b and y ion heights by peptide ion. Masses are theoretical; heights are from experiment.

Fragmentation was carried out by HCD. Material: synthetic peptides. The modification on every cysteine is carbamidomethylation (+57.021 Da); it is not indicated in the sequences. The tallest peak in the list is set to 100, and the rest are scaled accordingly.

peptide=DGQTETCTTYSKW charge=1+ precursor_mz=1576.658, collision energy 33
301.114, 57 <b3>
333.192, 83 <y2>
402.162, 100 <b4>
420.224, 48 <y3>
531.205, 76 <b5>
583.287, 52 <y4>
632.252, 91 <b6>
684.335, 67 <y5>
785.383, 71 <y6>
792.283, 76 <b7>
945.413, 85 <y7>
994.378, 35 <b9>
1046.461, 84 <y8>
1175.504, 29 <y9>
1276.551, 28 <y10>

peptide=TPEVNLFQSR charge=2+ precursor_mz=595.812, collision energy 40
175.119, 100 <y1>
199.108, 95 <b2>
262.151, 18 <y2>
328.150, 31 <b3>
390.210, 8 <y3>
427.219, 7 <b4>
537.278, 40 <y4>
545.288, 11 <y9 2+>
650.362, 31 <y5>
764.405, 66 <y6>
863.473, 50 <y7>
992.516, 44 <y8>

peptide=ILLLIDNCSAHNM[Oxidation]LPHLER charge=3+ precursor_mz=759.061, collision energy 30
175.119, 13 <y1>
227.175, 100 <b2>
304.162, 3 <y2>
340.259, 51 <b3>
417.246, 4 <y3>
453.344, 10 <b4>
554.305, 3 <y4>
581.793, 6 <y9 2+>
651.357, 46 <y5>
740.843, 4 <y12 2+>
764.441, 3 <y6>
797.864, 25 <y13 2+>
855.378, 45 <y14 2+>
911.920, 62 <y15 2+>
968.462, 42 <y16 2+>
1025.004, 36 <y17 2+>
1025.520, 55 <y8>
1081.546, 3 <y18 2+>
1162.579, 13 <y9>
1320.648, 3 <y11>

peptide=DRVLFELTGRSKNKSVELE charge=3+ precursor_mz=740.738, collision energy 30
148.060, 100 <y1>
261.145, 74 <y2>
272.135, 12 <b2>
390.187, 13 <y3>
631.356, 20 <b5>
701.894, 22 <b12 2+>
730.907, 15 <y13 2+>
758.915, 42 <b13 2+>
760.399, 51 <b6>
822.963, 85 <b14 2+>
866.479, 35 <b15 2+>
873.483, 19 <b7>
916.013, 70 <b16 2+>
975.039, 14 <y17 2+>
980.534, 82 <b17 2+>

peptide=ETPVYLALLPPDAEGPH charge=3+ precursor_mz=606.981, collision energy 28
156.077, 47 <y1>
231.098, 3 <b2>
253.130, 9 <y2>
310.151, 6 <y3>
361.659, 5 <y7 2+>
410.185, 100 <y8 2+>
439.194, 3 <y4>
466.727, 3 <y9 2+>
510.231, 7 <y5>
625.258, 3 <y6>
703.366, 5 <b6>
722.310, 24 <y7>
774.403, 19 <b7>
819.363, 82 <y8>
887.487, 17 <b8>
932.447, 6 <y9>
1000.571, 4 <b9>

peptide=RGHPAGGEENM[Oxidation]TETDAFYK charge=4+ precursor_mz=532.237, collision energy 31
147.113, 19 <y1>
176.098, 2 <b3 2+>
214.130, 3 <b2>
224.624, 11 <b4 2+>
260.143, 19 <b5 2+>
288.654, 2 <b6 2+>
310.176, 28 <y2>
317.164, 10 <b7 2+>
335.821, 2 <b10 3+>
351.189, 100 <b3>
372.682, 5 <y6 2+>
381.686, 33 <b8 2+>
384.833, 16 <b11 3+>
437.203, 7 <y7 2+>
446.207, 50 <b9 2+>
457.245, 14 <y3>
495.213, 9 <b14 3+>
503.228, 83 <b10 2+>
528.282, 20 <y4>
576.300, 5 <b6>
576.746, 12 <b11 2+>
618.266, 2 <y10 2+>
633.322, 2 <b7>
643.309, 13 <y5>
744.356, 51 <y6>
762.364, 7 <b8>
873.399, 27 <y7>
891.407, 8 <b9>
974.447, 25 <y8>

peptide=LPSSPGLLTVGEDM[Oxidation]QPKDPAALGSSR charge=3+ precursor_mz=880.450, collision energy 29
175.119, 24 <y1>
211.144, 33 <b2>
262.151, 7 <y2>
298.176, 16 <b3>
349.183, 8 <y3>
385.208, 34 <b4>
406.204, 16 <y4>
519.289, 10 <y5>
539.282, 10 <b6>
549.799, 17 <y11 2+>
652.366, 15 <b7>
687.346, 14 <y13 2+>
744.859, 7 <y14 2+>
758.416, 100 <y8>
765.451, 9 <b8>
837.891, 43 <y16 2+>
873.442, 20 <y9>
887.425, 24 <y17 2+>
937.949, 56 <y18 2+>
941.467, 11 <b18 2+>
994.491, 40 <y19 2+>
1051.033, 10 <y20 2+>
1079.544, 19 <y21 2+>
1098.590, 38 <y11>
1128.070, 81 <y22 2+>
1171.586, 14 <y23 2+>
1215.103, 22 <y24 2+>

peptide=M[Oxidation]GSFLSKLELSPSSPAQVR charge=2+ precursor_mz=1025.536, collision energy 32
175.119, 20 <y1>
205.064, 19 <b2>
439.165, 12 <b4>
570.336, 21 <y5>
841.453, 100 <y8>
880.460, 14 <b8>
928.485, 89 <y9>
1009.502, 13 <b9>
1041.569, 56 <y10>
1170.611, 59 <y11>
1283.695, 90 <y12>
1411.790, 22 <y13>
1498.822, 44 <y14>
1611.906, 15 <y15>

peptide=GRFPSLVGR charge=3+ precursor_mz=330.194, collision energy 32
175.119, 100 <y1>
214.130, 20 <b2>
232.140, 34 <y2>
331.209, 49 <y3>
361.198, 28 <b3>
444.293, 23 <y4>
531.325, 10 <y5>
545.283, 15 <b5>

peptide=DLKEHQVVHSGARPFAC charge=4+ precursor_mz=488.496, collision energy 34
179.048, 100 <y1>
229.118, 9 <b2>
250.086, 11 <y2>
312.161, 5 <b5 2+>
357.213, 1 <b3>
362.861, 4 <b9 3+>
376.190, 14 <b6 2+>
391.872, 1 <b10 3+>
410.879, 1 <b11 3+>
425.725, 8 <b7 2+>
475.259, 6 <b8 2+>
486.256, 6 <b4>
486.592, 4 <b13 3+>
489.242, 5 <y13 3+>
494.207, 3 <y4>
501.732, 8 <y9 2+>
518.943, 2 <b14 3+>
543.788, 8 <b9 2+>
551.267, 3 <y10 2+>
567.966, 18 <b15 3+>
574.955, 14 <y15 3+>
587.304, 2 <b10 2+>
591.645, 18 <b16 3+>
600.801, 3 <y11 2+>
612.649, 2 <y16 3+>
615.815, 1 <b11 2+>
623.315, 7 <b5>
650.308, 3 <y5>
651.333, 2 <b12 2+>
664.830, 3 <y12 2+>
729.384, 1 <b13 2+>
733.359, 4 <y13 2+>
751.373, 2 <b6>
778.366, 10 <y7>
797.881, 2 <y14 2+>
850.442, 3 <b7>
851.445, 5 <b15 2+>
865.398, 10 <y8>
949.510, 4 <b8>
1002.457, 2 <y9>
1101.526, 1 <y10>

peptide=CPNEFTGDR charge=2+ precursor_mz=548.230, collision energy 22
175.119, 47 <y1>
258.091, 34 <b2>
347.167, 51 <y3>
419.688, 45 <y7 2+>
448.215, 60 <y4>
468.215, 92 <y8 2+>
501.176, 59 <b4>
595.283, 100 <y5>
724.326, 52 <y6>
838.369, 64 <y7>

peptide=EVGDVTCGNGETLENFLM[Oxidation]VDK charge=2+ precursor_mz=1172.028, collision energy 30
147.113, 17 <y1>
229.118, 30 <b2>
262.140, 59 <y2>
361.208, 52 <y3>
401.167, 65 <b4>
500.235, 17 <b5>
508.244, 100 <y4>
621.328, 56 <y5>
768.396, 39 <y6>
882.439, 82 <y7>
1011.482, 68 <y8>
1124.566, 56 <y9>
1225.613, 72 <y10>
1354.656, 16 <y11>
1411.677, 51 <y12>
1525.720, 15 <y13>
1582.742, 42 <y14>
1742.772, 16 <y15>
1843.820, 10 <y16>

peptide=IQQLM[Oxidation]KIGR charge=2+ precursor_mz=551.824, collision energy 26
175.119, 6 <y1>
232.140, 21 <y2>
242.150, 61 <b2>
345.224, 14 <y3>
370.208, 28 <b3>
431.252, 33 <y7 2+>
473.319, 13 <y4>
483.293, 7 <b4>
495.282, 56 <y8 2+>
620.355, 25 <y5>
630.328, 4 <b5>
733.439, 35 <y6>
758.423, 2 <b6>
861.497, 100 <y7>
871.507, 10 <b7>
928.528, 2 <b8>
989.556, 5 <y8>

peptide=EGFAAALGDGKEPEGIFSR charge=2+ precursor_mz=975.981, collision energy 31
175.119, 8 <y1>
187.071, 5 <b2>
262.151, 6 <y2>
334.140, 23 <b3>
405.177, 15 <b4>
409.219, 14 <y3>
476.214, 17 <b5>
547.251, 30 <b6>
560.293, 6 <y10 2+>
579.325, 22 <y5>
646.318, 12 <y12 2+>
660.335, 11 <b7>
702.859, 15 <y13 2+>
738.378, 27 <y14 2+>
773.897, 20 <y15 2+>
805.420, 79 <y7>
809.415, 22 <y16 2+>
832.384, 8 <b9>
882.949, 7 <y17 2+>
911.460, 5 <y18 2+>
934.463, 31 <y8>
1062.558, 10 <y9>
1119.579, 60 <y10>
1146.543, 18 <b12>
1234.606, 22 <y11>
1291.628, 100 <y12>
1404.712, 54 <y13>
1475.749, 36 <y14>
1546.786, 16 <y15>